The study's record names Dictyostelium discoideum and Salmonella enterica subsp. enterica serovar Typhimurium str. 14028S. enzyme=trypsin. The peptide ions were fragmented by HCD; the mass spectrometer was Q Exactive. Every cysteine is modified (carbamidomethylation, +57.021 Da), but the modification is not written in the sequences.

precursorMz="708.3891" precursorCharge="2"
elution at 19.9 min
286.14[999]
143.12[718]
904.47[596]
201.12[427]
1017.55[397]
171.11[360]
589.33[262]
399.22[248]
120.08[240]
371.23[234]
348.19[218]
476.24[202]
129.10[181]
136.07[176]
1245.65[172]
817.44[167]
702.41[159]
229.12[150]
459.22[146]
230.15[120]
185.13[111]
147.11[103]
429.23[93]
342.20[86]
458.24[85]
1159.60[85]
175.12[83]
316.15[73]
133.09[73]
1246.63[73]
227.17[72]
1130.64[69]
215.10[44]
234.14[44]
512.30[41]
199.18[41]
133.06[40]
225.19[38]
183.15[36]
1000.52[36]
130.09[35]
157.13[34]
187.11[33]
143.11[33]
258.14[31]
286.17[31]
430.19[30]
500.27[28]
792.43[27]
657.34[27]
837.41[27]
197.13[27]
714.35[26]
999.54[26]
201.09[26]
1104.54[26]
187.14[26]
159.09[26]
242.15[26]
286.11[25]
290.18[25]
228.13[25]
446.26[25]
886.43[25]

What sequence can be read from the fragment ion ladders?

The precursor appears at m/z 708.3891 with charge 2+; its neutral mass is 1414.764 Da.

y series, reading in from the C-terminus, initial value water plus a proton (19.018):
y1 147.11: +128.09 = K
y2 234.14: +87.03 = S
y3 348.19: +114.05 = N
y4 476.24: +128.05 = Q
y5 589.33: +113.09 = L/I
y6 702.41: +113.08 = L/I
y7 817.44: +115.03 = D
y8 904.47: +87.03 = S
y9 1017.55: +113.08 = L/I
y10 1130.64: +113.09 = L/I
y11 1245.65: +115.01 = D
From the final y ion to the full peptide (MH+): 170.12 = a gap, perhaps A + V, or G + L/I

b series (read from the N-terminus; start 1.007, a proton):
b2 171.11: +170.10 = a gap, perhaps A + V, or G + L/I
b3 286.14: +115.03 = D
b4 399.22: +113.08 = L/I
b5 512.30: +113.08 = L/I

Sequence with mass gaps: [170.10 Da]DLLSDLLQNSK. Each L may be isoleucine.

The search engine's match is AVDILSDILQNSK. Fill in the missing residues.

170.10: AV, 170.106 by calculation
Peptide mass: 1414.767 Da (calculated).

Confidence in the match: 0.99
Marked peaks: y1-18 = 129.10 | y1-17 = 130.09 | a2 = 143.12 | y1 = 147.11 | b2 = 171.11 | internal-VD-28 = 187.11 | internal-IL-28 = 199.18 | internal-LS = 201.12 | internal-VD = 215.10 | internal-IL = 227.17 | internal-DI = 229.12 | y2 = 234.14 | internal-LQ = 242.15 | a3 = 258.14 | b3 = 286.14 | internal-LSD = 316.15 | internal-DIL = 342.20 | y3 = 348.19 | a4 = 371.23 | b4 = 399.22 | internal-DILS = 429.23 | y4-18 = 458.24 | y4-17 = 459.22 | y4 = 476.24 | y9-18^2 = 500.27 | b5 = 512.30 | y5 = 589.33 | y6 = 702.41 | y7 = 817.44 | y8 = 904.47 | y9-18 = 999.54 | y9-17 = 1000.52 | y9 = 1017.55 | y10 = 1130.64 | y11 = 1245.65